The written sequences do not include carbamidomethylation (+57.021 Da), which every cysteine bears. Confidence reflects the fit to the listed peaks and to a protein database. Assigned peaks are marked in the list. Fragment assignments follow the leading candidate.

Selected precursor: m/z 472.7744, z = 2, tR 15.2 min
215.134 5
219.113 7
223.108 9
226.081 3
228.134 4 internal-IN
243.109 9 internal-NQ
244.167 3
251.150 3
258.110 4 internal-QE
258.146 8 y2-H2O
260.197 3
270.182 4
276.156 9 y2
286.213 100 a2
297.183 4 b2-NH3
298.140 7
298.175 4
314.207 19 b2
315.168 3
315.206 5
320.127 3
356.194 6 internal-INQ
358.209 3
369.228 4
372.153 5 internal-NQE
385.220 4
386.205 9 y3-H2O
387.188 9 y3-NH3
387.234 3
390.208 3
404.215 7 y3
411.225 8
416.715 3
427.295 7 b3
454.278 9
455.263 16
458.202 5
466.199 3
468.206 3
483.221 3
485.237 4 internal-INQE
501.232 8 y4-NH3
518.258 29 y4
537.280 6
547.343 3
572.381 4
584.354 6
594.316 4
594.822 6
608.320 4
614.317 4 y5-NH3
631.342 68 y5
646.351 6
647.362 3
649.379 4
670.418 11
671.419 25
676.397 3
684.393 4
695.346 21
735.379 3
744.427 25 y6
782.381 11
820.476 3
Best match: K[+72.0211]LINQEK, 90%
Error: +0.4 ppm
Backbone bonds with an ion: 5 of 6
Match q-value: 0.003
From protein: ATP-dependent DNA/RNA helicase DHX36 (DHX36, Q9H2U1)
Taxon: Homo sapiens
Measured neutral mass: 943.534 Da

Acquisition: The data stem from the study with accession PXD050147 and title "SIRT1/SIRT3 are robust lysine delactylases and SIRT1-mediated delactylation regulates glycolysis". The analysed material came from Homo sapiens. Sample conditions: strain: HepG2; material: cells; health: hepatoblastoma; genotype: SIRT1 knockout; extract: lysine lactylation peptide enrichment (pan anti-Kla). Digestion protease: trypsin. Spectra were acquired by HCD fragmentation; the instrument was Q Exactive HF.